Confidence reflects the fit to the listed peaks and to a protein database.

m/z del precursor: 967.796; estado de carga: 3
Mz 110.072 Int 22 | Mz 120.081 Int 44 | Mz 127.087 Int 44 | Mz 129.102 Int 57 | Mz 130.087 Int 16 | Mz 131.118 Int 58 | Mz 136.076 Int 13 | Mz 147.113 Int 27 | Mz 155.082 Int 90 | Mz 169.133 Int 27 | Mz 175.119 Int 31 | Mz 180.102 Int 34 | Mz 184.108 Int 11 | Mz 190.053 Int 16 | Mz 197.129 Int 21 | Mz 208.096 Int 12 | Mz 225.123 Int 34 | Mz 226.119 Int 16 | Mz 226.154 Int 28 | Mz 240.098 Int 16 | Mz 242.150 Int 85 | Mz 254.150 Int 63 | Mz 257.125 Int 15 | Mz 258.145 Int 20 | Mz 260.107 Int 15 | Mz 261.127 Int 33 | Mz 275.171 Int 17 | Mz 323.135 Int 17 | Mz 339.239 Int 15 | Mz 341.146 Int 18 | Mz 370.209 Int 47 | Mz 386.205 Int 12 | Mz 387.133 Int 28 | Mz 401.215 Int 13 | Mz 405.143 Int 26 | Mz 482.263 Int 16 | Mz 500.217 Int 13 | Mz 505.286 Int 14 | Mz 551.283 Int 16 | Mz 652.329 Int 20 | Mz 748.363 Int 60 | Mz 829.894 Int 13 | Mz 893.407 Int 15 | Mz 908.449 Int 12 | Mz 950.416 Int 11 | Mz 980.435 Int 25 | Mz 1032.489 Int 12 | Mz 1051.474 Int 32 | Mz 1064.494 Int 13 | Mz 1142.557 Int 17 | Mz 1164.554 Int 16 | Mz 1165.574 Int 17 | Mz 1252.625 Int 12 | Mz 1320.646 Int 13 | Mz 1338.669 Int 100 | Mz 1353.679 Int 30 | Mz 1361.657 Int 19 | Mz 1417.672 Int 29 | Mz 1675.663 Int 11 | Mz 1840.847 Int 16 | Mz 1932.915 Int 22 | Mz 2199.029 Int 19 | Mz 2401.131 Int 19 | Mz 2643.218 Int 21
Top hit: LQQMGFTDVDADNKPVSFQQTFEQK
Reliability: 90%
Modified residues: none; Calculated monoisotopic mass: 2900.3651 Da; Measured neutral mass: 2900.366 Da; Order not fixed by the main ion series: L1-Q2, G5-K14, P15-V16, S17-F18, F22-E23
Interpreted peaks: y1 147.113 | y2 275.171 | y4 551.283 | y5 652.329 | y7 908.449 | y9 1142.557 | y11 1338.669 | y21 2401.131 | b2 242.150 | b3 370.209 | y1-H2O 129.102 | y1-NH3 130.087 | y2-NH3 258.145 | y3-H2O 386.205 | y23-NH3 2643.218 | b2-NH3 225.123 | imm(F) 120.081

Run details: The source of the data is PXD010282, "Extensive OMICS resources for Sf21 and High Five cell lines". The study's record names Spodoptera frugiperda and Trichoplusia ni. Sample conditions: strain: Sf21; material: cells; extract: tryptic peptides, high pH reversed-phase prefractionated; method: MaxQuant Andromeda peak list, HCD FTMS. Proteins were cut into peptides with trypsin. Multiply charged fragments may be listed at their singly charged m/z, since the data were charge-deconvoluted.